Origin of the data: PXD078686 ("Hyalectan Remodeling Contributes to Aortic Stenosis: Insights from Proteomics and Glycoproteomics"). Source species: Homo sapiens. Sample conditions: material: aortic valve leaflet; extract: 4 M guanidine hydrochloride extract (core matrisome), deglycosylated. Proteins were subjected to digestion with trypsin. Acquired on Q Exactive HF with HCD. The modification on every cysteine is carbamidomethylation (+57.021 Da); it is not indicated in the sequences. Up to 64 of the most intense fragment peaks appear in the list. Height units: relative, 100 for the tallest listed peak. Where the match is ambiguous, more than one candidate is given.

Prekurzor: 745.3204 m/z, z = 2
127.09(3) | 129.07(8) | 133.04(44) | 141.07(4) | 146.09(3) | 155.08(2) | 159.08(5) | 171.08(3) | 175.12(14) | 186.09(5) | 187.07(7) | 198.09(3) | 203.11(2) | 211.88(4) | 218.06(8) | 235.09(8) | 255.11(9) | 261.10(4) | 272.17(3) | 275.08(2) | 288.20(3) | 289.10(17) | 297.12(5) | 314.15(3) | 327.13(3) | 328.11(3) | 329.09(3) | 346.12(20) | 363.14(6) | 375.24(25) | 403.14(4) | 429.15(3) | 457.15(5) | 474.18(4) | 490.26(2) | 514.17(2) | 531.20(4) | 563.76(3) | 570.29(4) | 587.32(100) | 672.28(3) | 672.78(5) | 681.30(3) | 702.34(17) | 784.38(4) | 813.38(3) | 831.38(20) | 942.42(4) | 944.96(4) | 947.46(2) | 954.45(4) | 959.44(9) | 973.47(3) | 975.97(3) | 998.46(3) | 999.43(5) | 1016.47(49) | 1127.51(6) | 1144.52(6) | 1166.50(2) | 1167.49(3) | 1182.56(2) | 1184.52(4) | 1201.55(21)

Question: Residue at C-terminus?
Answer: R, that is, arginine.

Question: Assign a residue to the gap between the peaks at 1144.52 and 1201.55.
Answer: The match is glycine (G): gap 57.03, residue mass 57.02.

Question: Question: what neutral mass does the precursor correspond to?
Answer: The expression (m/z − 1.00728) × 2 evaluates to 1488.626 Da.

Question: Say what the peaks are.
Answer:
y1 +R	175.12
y2 +L	288.20
y3 +S	375.24
y4 +N[+0.9840]	490.26
y5 +P	587.32
y6 +D	702.34
y7 +E	831.38
y8 +Q	959.44
y9 +G	1016.47
y10 +Q	1144.52
y11 +G	1201.55
b2 +GA	129.07
b3 +C	289.10
b4 +G	346.12
b5 +Q	474.18
b6 +G	531.20
y5-NH3	570.29
y7-H2O	813.38
y8-NH3	942.42
y9-H2O	998.46
y9-NH3	999.43
y10-H2O++	563.76
y11-NH3	1184.52
y12-H2O++	672.28
y12-NH3++	672.78
b4-H2O	328.11
b5-NH3	457.15
b6-NH3	514.17
a3	261.10
int GQ	186.09
int CG	218.06
int QGQ	314.15
int CGQG	403.14
C(cam) immonium	133.04

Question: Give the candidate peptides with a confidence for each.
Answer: GACGQGQEDPN[+0.9840]SLR
Confidence in the match: high

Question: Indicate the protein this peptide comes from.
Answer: Serine protease HTRA1 (HTRA1, Q92743), residues 153 to 166.

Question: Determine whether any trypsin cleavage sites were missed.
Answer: Missed cleavages: none.

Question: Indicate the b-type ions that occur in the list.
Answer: b2, b3, b4, b5 and b6.